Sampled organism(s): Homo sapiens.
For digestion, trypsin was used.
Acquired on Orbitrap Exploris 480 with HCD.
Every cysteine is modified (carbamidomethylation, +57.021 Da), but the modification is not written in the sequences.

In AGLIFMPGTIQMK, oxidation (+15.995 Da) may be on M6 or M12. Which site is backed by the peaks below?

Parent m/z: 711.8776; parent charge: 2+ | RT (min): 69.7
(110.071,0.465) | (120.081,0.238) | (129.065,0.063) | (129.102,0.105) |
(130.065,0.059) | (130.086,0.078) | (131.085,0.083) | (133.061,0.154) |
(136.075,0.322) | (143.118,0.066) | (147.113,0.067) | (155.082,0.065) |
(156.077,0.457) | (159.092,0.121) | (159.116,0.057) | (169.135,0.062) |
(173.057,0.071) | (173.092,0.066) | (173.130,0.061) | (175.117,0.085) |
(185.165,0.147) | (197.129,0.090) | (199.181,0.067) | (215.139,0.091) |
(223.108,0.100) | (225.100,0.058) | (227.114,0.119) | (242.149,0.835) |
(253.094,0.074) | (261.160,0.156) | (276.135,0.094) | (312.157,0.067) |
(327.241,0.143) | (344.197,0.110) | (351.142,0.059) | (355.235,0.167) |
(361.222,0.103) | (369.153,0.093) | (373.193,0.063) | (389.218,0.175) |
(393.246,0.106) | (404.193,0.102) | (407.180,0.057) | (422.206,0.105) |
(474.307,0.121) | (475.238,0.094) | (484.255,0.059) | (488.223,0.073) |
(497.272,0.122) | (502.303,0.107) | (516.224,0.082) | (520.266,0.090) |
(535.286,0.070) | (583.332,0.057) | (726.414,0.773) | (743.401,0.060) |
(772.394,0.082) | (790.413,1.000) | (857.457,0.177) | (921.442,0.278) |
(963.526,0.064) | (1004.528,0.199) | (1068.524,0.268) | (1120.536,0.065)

Ion evidence (y3 at 422.206, y4 at 535.286 and y7 at 790.413) fits M12, not M6. With the modification at M12, the peptide reads AGLIFMPGTIQM[Oxidation]K.

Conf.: 99%
Assigned peaks:
120.081 → Imm-F
129.065 → b2
129.102 → y1-H2O
130.086 → y1-NH3
147.113 → y1
242.149 → b3
276.135 → y2-H2O
327.241 → a4
355.235 → b4
404.193 → y3-H2O
422.206 → y3
474.307 → a5
497.272 → int. PGTIQ
502.303 → b5
535.286 → y4
726.414 → y7-CH4SO
772.394 → y7-H2O
790.413 → y7
857.457 → y8-CH4SO
921.442 → y8
1004.528 → y9-CH4SO
1068.524 → y9